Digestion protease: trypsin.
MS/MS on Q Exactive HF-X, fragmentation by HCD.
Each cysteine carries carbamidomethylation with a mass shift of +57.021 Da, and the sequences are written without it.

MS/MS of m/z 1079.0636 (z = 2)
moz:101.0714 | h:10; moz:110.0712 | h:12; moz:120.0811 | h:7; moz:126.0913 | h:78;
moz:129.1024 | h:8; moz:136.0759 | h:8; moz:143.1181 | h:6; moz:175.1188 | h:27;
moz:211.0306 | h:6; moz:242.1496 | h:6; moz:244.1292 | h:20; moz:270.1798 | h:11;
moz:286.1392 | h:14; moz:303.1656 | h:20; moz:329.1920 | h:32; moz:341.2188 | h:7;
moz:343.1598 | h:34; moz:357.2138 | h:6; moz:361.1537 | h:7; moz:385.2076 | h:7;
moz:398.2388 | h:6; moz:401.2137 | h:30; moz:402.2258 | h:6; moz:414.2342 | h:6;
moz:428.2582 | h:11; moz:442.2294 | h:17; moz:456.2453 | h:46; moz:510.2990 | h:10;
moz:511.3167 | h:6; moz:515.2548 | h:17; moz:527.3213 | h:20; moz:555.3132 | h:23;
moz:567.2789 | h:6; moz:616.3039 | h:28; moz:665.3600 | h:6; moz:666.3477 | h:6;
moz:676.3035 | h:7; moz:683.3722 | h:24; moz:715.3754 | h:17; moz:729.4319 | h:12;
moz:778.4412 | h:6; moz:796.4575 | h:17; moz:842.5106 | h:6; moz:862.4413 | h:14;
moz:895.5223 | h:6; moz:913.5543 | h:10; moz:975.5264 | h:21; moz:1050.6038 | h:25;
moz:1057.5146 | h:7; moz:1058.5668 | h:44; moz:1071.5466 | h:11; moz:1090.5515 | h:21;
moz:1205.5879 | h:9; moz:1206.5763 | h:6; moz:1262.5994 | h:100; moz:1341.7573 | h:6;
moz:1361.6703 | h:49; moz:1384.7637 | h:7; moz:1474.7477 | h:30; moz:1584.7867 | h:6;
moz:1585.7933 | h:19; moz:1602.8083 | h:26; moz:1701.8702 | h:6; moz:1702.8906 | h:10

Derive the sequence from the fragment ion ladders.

Neutral precursor mass: 2156.113 Da, from m/z 1079.0636 at charge 2+.

y-ion series, C-terminus onward, starting at 19.018 (water plus a proton):
y1 175.1188: +156.1010 = R
y3 401.2137: +226.0949 = a gap, perhaps E + P
y4 515.2548: +114.0411 = N
y5 616.3039: +101.0491 = T
y6 715.3754: +99.0715 = V
y7 862.4413: +147.0659 = F
y8 975.5264: +113.0851 = L/I
y9 1090.5515: +115.0251 = D
y10 1205.5879: +115.0364 = D
y11 1262.5994: +57.0115 = G
y12 1361.6703: +99.0709 = V
y13 1474.7477: +113.0774 = L/I
y14 1602.8083: +128.0606 = Q
y15 1701.8702: +99.0619 = V
The last y ion falls 455.25 short of MH+, which corresponds to residues not identified by this step

b ladder, starting at 1.007 for a proton, read from the N-terminus:
b ion 286.1392: +285.1319 = a gap, perhaps E + R, or V + W
b ion 456.2453: +170.1061 = a gap, perhaps A + V, or G + L/I
b ion 555.3132: +99.0679 = V
b ion 683.3722: +128.0590 = Q
b ion 796.4575: +113.0853 = L/I
b ion 895.5223: +99.0648 = V

Result: [285.1319 Da][170.1061 Da]VQLVGDDLFVTN[226.0949 Da]R, incomplete where a mass is shown. L = Leu or Ile.

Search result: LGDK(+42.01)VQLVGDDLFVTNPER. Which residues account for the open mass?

LGD weighs 285.132, for the gap of 285.1319.
K(+42.01) weighs 170.106, for the gap of 170.1061.
PE weighs 226.095, for the gap of 226.0949.
Calculated mass 2156.111 Da; observed 2156.113 Da.

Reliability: 0.99
Annotation:
101.0714	imm Q
120.0811	imm F
126.0913	imm K(ac)-17
143.1181	a2
175.1188	y1
242.1496	int(QL)
270.1798	int(K(+42.01)V)
286.1392	b3
341.2188	int(VQL)
343.1598	int(GDK(+42.01))
385.2076	int(DK(+42.01)V)
398.2388	int(K(+42.01)VQ)
401.2137	y3
442.2294	int(GDK(+42.01)V)
456.2453	b4
515.2548	y4
527.3213	a5
555.3132	b5
616.3039	y5
665.3600	b6-18
666.3477	b6-17
683.3722	b6
715.3754	y6
778.4412	b7-18
796.4575	b7
862.4413	y7
895.5223	b8
975.5264	y8
1090.5515	y9
1205.5879	y10
1262.5994	y11
1361.6703	y12
1474.7477	y13
1584.7867	y14-18
1585.7933	y14-17
1602.8083	y14
1701.8702	y15